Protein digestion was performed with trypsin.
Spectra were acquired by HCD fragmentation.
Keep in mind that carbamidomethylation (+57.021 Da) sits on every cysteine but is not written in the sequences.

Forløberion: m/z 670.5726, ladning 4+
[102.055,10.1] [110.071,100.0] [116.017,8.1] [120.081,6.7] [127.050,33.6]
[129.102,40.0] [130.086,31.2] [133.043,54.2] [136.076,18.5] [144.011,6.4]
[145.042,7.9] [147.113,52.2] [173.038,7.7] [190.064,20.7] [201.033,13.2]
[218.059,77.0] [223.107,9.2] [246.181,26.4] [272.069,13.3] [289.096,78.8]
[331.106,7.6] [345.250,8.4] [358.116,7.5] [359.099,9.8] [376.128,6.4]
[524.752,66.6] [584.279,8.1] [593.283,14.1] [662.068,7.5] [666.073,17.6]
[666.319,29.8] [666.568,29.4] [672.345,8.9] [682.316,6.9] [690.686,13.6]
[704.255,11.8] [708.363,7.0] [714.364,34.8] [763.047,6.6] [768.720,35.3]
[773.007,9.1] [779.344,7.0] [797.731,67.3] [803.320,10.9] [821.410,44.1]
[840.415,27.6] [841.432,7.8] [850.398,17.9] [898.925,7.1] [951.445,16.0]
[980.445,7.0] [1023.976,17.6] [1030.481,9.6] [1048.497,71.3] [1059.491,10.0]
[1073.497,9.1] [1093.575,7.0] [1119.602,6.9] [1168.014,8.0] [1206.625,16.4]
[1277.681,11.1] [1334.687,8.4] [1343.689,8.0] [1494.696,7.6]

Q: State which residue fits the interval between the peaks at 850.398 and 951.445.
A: The match is threonine (T): gap 101.047, residue mass 101.048.

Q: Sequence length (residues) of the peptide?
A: Its length is 24 residues.

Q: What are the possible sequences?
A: CGASYAQVMRTVGIHPTCSEEVVK - 99%

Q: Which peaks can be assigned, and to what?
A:
* 102.055 = immonium E
* 110.071 = immonium H
* 129.102 = y1-H2O
* 130.086 = y1-NH3
* 133.043 = a1
* 136.076 = immonium Y
* 147.113 = y1
* 190.064 = a2
* 218.059 = b2
* 246.181 = y2
* 289.096 = b3
* 345.250 = y3
* 358.116 = b4-H2O
* 376.128 = b4
* 524.752 = y9^2+
* 584.279 = y10-H2O^2+
* 593.283 = y10^2+
* 666.073 = parent-H2O^4+
* 666.319 = parent-NH3^4+
* 666.568 = parent-NH3^4+ 13C
* 682.316 = b13-H2O^2+
* 690.686 = y18^3+
* 704.255 = internal-PTCSEE
* 714.364 = y19^3+
* 768.720 = y20^3+
* 797.731 = y21^3+
* 821.410 = y22^3+
* 840.415 = y23^3+
* 850.398 = y7
* 951.445 = y8
* 1030.481 = y9-H2O
* 1048.497 = y9
* 1168.014 = b21^2+

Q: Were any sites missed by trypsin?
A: Yes, 1; the enzyme did not cut after R10.

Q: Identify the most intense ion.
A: m/z 110.071 is identified as immonium H, representing the immonium ion of histidine.

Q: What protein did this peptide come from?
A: Thioredoxin reductase 2, mitochondrial (TXNRD2, Q9NNW7), residues 483 to 506.

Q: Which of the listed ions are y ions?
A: y1, y2, y3, y7, y8, y9, y10, y18, y19, y20, y21, y22 and y23.